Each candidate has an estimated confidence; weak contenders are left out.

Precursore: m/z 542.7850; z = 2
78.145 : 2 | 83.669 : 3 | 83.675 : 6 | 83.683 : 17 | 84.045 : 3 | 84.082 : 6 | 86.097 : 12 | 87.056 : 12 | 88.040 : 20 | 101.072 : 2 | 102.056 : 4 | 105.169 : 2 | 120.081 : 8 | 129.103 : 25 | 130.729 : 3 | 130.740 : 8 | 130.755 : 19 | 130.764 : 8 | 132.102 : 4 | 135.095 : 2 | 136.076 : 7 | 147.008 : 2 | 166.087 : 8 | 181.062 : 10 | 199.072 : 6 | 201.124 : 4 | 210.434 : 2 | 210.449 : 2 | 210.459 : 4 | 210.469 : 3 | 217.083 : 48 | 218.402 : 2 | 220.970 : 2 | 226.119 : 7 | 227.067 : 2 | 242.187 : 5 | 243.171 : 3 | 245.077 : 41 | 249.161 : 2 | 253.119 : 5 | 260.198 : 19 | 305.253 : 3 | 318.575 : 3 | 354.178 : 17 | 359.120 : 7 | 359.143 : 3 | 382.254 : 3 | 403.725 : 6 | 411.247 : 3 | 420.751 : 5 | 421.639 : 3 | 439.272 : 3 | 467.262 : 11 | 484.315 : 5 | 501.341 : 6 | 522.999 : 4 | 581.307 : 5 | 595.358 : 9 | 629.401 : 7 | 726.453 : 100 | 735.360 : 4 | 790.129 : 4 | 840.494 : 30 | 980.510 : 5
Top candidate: DENPQQLKL (confidence 0.99)
Mass error: -0.5 ppm; Explained intensity: 65%; Cleavages seen: 6 of 8; Measured neutral mass: 1083.555 Da; Order not fixed by the main ion series: D1-E2, Q6-L7
What each peak is:
726.453: y(6)
217.083: a(2)
245.077: b(2)
840.494: y(7)
88.040: a(1)
260.198: y(2)
354.178: int(PQQ)
87.056: immonium N
86.097: immonium L/I
467.262: int(PQQL)
595.358: int(PQQLK)
629.401: y(5)
359.120: b(3)
226.119: int(PQ)
84.082: immonium K-NH3
501.341: y(4)
420.751: y(7)^2+
484.315: y(4)-NH3
242.187: y(2)-H2O
132.102: y(1)
102.056: immonium E
243.171: y(2)-NH3
84.045: immonium E-H2O
227.067: b(2)-H2O
101.072: immonium Q

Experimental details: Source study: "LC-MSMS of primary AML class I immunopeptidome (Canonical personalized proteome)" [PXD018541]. The analysed material came from Homo sapiens. The sample: material: xenograft tumor from NSG mouse; clinical group: acute myeloid leukemia; extract: MHC class I peptides. Prep note: protease digestion skipped. Spectra from Q Exactive HF.